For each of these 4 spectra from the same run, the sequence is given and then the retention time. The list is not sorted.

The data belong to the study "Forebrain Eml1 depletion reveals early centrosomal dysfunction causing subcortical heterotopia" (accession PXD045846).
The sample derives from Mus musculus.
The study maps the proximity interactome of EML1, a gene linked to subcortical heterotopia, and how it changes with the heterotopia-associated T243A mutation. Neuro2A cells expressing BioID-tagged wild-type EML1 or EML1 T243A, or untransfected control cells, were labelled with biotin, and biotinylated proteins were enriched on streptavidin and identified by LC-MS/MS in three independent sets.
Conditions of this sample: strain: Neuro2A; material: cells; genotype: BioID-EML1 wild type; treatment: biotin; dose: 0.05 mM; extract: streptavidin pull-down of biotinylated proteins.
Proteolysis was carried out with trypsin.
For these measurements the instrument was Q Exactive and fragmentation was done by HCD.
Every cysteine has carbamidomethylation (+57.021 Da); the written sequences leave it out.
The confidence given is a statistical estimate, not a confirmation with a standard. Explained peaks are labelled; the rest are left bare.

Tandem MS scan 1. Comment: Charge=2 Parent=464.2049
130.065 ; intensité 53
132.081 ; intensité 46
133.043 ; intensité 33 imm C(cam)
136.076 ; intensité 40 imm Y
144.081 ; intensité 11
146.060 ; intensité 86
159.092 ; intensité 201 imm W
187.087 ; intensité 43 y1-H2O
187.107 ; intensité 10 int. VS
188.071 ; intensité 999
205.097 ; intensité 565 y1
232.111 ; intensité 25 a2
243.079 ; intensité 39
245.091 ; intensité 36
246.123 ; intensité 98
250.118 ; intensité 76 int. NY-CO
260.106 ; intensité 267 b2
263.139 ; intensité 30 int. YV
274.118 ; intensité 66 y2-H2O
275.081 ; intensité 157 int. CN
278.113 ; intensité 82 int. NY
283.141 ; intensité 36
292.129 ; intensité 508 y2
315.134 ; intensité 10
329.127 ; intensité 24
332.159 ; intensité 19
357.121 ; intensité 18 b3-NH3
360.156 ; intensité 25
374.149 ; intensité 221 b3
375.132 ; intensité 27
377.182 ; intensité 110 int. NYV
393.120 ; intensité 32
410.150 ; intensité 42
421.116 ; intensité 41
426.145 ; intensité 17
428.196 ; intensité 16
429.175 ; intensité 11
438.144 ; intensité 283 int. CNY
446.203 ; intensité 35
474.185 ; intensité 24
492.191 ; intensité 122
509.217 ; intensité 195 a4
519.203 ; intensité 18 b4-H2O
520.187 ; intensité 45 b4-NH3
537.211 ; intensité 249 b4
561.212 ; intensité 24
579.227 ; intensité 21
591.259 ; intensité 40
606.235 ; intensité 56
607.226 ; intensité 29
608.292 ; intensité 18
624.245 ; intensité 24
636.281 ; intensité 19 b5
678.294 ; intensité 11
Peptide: VCNYVSW
Estimated probability: 98%
tR = 55.4 min

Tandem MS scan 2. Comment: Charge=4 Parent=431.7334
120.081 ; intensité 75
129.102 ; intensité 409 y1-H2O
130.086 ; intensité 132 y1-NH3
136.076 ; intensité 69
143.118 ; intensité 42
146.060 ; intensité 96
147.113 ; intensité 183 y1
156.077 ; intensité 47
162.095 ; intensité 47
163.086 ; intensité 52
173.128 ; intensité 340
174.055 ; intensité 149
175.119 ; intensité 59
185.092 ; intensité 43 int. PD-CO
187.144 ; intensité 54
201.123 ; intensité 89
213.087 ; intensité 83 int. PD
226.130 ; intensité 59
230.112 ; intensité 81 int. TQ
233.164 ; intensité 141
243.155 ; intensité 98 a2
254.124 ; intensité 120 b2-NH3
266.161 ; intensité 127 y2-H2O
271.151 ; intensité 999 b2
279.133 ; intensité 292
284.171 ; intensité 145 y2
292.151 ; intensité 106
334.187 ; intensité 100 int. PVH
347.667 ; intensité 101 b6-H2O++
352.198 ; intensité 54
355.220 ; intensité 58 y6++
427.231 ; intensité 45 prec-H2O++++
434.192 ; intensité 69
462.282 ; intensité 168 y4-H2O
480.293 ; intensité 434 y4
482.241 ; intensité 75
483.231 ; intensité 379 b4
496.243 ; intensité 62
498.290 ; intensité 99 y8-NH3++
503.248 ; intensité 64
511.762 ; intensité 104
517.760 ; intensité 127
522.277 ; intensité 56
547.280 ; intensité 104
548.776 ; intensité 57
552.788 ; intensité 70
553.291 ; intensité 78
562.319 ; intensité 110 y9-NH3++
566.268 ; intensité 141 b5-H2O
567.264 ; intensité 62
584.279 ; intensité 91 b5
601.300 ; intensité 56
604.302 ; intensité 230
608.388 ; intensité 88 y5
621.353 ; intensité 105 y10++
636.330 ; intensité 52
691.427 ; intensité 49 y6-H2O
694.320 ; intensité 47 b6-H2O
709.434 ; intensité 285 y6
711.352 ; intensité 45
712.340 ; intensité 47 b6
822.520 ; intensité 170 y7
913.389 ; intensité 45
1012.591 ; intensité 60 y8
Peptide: RNPDTQW(+3.99)ITKPVHK
Estimated probability: 90%
tR = 31.9 min

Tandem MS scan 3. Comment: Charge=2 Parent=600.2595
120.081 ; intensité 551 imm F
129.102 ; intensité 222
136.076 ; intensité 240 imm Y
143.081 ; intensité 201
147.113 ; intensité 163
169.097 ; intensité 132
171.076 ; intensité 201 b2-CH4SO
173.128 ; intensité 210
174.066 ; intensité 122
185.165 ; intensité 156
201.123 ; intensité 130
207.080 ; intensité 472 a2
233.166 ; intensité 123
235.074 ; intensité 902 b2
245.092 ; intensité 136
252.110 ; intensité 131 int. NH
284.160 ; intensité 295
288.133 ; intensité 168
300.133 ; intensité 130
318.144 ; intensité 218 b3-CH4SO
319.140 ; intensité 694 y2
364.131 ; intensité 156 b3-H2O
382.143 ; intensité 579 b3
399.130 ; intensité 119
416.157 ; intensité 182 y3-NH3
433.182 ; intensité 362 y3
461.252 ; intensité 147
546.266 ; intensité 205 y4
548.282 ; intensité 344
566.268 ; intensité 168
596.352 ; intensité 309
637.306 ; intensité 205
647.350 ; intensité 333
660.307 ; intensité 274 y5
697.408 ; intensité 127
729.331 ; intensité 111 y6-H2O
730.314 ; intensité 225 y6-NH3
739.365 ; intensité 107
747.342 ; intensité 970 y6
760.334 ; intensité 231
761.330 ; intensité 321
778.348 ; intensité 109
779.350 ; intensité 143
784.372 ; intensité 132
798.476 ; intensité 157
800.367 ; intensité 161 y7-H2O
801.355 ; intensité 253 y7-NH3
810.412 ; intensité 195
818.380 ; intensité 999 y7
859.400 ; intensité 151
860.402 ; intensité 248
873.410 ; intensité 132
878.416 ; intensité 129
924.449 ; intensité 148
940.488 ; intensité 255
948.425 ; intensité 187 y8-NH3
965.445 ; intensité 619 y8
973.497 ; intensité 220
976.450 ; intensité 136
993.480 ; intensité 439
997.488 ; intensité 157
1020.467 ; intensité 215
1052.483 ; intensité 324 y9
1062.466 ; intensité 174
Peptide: M(+15.99)SFASNLNHY
Estimated probability: 99%
tR = 43.6 min

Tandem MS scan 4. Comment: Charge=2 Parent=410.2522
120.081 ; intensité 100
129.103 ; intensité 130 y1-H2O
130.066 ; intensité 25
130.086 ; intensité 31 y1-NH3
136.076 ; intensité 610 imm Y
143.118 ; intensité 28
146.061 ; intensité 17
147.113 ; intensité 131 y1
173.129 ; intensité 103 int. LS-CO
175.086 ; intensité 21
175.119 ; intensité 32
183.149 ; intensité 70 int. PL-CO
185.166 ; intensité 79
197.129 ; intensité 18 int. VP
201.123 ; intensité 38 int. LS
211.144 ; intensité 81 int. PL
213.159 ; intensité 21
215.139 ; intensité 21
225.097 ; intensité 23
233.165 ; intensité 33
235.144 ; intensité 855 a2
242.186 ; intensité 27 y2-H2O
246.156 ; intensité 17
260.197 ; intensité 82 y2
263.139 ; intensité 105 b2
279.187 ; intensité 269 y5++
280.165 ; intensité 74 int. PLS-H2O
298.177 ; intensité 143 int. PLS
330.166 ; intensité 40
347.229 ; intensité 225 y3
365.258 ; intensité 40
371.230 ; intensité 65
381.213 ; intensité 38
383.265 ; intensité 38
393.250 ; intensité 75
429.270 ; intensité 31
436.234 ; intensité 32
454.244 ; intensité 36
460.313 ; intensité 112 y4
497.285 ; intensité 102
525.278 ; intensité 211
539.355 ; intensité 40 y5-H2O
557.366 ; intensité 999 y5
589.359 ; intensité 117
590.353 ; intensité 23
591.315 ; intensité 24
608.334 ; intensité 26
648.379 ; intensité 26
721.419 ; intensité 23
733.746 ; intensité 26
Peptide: YVPLSLK
Estimated probability: 99%
tR = 45.9 min